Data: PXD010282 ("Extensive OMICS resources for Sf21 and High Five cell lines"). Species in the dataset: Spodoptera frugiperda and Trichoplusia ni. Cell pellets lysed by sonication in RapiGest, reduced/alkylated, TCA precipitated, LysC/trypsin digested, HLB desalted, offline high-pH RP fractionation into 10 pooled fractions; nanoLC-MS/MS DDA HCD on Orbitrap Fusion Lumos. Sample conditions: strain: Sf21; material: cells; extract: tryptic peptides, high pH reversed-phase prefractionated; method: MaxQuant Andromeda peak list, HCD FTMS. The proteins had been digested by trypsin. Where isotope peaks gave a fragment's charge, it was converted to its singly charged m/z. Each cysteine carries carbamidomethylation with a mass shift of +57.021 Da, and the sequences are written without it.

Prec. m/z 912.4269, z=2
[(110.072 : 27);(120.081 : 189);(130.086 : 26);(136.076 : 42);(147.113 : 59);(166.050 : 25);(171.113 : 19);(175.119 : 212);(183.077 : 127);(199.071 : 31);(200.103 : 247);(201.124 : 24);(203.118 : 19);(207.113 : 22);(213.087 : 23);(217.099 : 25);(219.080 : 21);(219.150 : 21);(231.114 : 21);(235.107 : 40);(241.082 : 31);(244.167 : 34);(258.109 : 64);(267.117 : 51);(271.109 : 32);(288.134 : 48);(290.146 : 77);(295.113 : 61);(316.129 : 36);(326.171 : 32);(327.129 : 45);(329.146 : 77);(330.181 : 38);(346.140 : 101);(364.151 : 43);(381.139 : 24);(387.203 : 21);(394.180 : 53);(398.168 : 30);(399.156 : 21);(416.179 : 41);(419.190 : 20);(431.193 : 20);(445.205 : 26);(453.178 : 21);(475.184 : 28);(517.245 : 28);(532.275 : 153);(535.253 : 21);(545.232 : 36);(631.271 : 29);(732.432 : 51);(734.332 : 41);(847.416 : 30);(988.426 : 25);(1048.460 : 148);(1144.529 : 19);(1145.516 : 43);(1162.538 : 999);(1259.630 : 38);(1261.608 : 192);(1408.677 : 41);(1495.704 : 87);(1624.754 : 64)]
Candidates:
  AQESFVPW[Dioxidation]LSDLEDR	90%
PTMs: dioxidation on W8
Molecular formula: C80H118N20O29
Calculated monoisotopic mass: 1822.8374 Da
Intensity explained: 76%
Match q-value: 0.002
Order not fixed by the main ion series: A1-Q2, P7-W8, S10-D11
Annotated peaks:
| m/z | ion |
|---|---|
| 120.081 | immonium F |
| 175.119 | y1 |
| 183.077 | b2-NH3 |
| 200.103 | b2 |
| 201.124 | LS internal |
| 207.113 | SF-CO internal |
| 217.099 | SF-H2O internal |
| 235.107 | SF internal |
| 258.109 | QE internal |
| 288.134 | PW[Dioxidation]-CO internal |
| 290.146 | y2 |
| 316.129 | PW[Dioxidation] internal |
| 329.146 | b3 |
| 346.140 | ESF-H2O internal |
| 364.151 | ESF internal |
| 398.168 | b4-H2O |
| 416.179 | b4 |
| 419.190 | y3 |
| 532.275 | y4 |
| 545.232 | b5-H2O |
| 631.271 | PW[Dioxidation]LSD internal |
| 734.332 | y6 |
| 847.416 | y7 |
| 1048.460 | y8-NH3 |
| 1144.529 | y9-H2O |
| 1145.516 | y9-NH3 |
| 1162.538 | y9 |
| 1261.608 | y10 |
| 1408.677 | y11 |
| 1495.704 | y12 |
| 1624.754 | y13 |